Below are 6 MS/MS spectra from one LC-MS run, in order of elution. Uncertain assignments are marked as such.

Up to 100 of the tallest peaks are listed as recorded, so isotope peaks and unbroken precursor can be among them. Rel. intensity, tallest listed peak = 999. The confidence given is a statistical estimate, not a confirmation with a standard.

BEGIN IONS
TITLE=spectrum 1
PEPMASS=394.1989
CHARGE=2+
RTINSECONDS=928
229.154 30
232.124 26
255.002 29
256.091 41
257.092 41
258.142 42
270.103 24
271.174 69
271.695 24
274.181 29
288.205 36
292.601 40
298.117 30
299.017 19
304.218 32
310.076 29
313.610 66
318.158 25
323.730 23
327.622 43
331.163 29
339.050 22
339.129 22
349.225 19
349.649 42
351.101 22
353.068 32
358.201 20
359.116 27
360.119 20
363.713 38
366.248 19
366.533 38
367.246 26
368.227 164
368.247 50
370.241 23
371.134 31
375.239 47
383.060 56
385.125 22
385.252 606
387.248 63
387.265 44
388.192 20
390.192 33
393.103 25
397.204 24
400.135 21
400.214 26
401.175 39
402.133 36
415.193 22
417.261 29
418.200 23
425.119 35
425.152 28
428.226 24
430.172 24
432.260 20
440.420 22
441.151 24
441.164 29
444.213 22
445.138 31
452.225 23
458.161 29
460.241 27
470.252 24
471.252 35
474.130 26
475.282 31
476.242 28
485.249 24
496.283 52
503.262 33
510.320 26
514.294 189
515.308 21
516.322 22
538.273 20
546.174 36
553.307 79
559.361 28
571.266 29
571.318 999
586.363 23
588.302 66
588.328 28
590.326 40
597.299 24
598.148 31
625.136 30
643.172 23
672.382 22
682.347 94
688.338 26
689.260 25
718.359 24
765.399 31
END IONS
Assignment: DTGEPIR (75%)
Measured neutral mass: 786.383 Da
Annotated peaks: y2 (288.205), y3 (385.252), y4 (514.294), y5 (571.318), y2-NH3 (271.174), y3-H2O (367.246), y3-NH3 (368.227), y4-H2O (496.283), y5-H2O (553.307), b3-H2O (256.091)

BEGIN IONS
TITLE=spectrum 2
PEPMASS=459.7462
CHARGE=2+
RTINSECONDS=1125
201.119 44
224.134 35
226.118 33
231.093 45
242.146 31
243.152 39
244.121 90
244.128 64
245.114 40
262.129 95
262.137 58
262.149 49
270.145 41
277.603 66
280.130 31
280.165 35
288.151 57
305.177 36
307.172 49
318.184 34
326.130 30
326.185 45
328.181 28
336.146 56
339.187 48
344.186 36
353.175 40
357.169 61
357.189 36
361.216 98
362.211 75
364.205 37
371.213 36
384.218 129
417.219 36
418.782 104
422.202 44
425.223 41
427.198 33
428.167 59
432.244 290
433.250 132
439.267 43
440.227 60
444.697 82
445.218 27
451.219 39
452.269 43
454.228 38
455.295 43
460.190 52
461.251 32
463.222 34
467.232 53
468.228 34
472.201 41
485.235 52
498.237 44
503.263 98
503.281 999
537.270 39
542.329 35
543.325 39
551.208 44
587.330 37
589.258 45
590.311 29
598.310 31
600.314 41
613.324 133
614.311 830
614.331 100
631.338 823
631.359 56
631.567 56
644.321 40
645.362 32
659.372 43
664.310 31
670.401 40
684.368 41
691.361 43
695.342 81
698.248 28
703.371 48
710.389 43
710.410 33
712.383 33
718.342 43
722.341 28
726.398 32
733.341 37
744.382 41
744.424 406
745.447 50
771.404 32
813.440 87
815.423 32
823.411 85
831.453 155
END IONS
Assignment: SSLQAAVDK (95%)
Bond coverage: 6 of 8; Organism: Caulobacter vibrioides; Measured neutral mass: 917.478 Da; Residues the ladder does not order: A6-V7, D8-K9
Annotated peaks: y2 (262.137), y4 (432.244), y5 (503.281), y6 (631.338), y7 (744.424), y8 (831.453), b3 (288.151), y2-H2O (244.128), y2-NH3 (245.114), y6-H2O (613.324), y6-NH3 (614.311), y6-H2O(2+) (307.172), y7-NH3(2+) (364.205), y8-H2O (813.440), b3-H2O (270.145), y4+i (433.250), y6-H2O+i (614.331)

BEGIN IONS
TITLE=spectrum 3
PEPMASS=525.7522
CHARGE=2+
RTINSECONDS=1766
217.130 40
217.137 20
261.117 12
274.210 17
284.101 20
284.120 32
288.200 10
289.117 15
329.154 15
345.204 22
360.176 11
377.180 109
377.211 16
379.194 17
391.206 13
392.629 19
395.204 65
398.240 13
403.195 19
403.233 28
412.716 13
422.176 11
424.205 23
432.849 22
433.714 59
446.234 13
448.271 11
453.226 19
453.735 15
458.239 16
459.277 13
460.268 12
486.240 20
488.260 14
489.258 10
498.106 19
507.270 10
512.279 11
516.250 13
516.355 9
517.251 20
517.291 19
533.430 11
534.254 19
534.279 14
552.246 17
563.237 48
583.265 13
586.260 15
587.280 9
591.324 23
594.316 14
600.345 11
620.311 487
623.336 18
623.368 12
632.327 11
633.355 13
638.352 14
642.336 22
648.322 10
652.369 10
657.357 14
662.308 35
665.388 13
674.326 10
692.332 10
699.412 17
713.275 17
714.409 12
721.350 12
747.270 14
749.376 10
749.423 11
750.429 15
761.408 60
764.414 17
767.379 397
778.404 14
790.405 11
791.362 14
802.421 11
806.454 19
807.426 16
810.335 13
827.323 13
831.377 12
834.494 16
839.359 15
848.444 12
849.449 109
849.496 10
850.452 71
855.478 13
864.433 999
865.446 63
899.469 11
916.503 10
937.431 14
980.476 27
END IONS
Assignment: unassigned
Measured neutral mass: 1049.490 Da

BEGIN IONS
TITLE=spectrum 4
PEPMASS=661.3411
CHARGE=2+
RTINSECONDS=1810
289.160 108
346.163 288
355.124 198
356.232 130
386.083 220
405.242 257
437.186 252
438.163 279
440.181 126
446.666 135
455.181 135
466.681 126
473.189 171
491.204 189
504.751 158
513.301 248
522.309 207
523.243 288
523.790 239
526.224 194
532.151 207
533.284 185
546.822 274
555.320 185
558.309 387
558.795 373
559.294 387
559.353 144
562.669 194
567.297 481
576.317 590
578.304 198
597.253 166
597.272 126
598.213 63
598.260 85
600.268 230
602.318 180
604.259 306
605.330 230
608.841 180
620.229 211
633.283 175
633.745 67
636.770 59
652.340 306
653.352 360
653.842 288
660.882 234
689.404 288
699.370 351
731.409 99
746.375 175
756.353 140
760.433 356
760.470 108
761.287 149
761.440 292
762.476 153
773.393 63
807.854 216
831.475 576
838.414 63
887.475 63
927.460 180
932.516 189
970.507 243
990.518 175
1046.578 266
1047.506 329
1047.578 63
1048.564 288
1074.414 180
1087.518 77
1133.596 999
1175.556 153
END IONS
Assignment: unknown
Measured neutral mass: 1320.668 Da

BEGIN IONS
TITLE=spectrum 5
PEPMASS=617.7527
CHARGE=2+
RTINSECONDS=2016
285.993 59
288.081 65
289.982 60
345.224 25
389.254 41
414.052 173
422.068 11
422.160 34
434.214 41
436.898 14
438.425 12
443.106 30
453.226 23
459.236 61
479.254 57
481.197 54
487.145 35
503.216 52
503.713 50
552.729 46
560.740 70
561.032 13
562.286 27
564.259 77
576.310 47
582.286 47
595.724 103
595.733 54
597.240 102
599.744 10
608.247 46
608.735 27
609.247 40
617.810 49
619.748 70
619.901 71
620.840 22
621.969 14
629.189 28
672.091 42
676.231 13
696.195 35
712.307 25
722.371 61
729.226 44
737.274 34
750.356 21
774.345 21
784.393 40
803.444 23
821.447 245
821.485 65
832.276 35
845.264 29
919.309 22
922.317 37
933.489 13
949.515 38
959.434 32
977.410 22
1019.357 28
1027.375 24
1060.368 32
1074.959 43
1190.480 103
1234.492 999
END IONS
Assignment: no reliable match
Measured neutral mass: 1233.491 Da

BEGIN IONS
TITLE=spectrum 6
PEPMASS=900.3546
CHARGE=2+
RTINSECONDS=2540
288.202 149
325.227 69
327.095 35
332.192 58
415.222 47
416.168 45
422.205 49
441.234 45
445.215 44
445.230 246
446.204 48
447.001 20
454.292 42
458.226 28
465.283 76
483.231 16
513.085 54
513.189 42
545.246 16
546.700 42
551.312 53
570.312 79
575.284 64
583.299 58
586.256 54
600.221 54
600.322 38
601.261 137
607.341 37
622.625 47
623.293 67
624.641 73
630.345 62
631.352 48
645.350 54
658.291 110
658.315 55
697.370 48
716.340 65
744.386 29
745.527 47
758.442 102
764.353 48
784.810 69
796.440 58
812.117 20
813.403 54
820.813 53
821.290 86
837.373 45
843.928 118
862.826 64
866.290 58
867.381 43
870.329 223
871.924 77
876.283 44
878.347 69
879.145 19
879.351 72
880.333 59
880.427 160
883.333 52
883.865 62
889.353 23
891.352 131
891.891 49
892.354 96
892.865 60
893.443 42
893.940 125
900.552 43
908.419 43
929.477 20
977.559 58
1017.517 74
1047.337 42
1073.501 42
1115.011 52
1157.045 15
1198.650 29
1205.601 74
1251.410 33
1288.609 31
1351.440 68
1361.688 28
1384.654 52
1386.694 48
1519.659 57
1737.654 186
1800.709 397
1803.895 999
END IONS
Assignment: none found
Measured neutral mass: 1798.695 Da

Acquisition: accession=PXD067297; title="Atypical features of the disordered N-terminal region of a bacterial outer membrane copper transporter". Sample organism: Caulobacter vibrioides NA1000. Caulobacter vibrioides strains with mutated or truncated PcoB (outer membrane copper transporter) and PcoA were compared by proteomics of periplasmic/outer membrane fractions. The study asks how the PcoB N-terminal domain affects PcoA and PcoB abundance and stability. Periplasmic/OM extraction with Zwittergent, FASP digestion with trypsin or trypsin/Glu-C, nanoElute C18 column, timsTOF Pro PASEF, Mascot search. Sample details: strain: NA1000; medium: PYE. Enzyme: trypsin. MS/MS acquired on timsTOF Pro.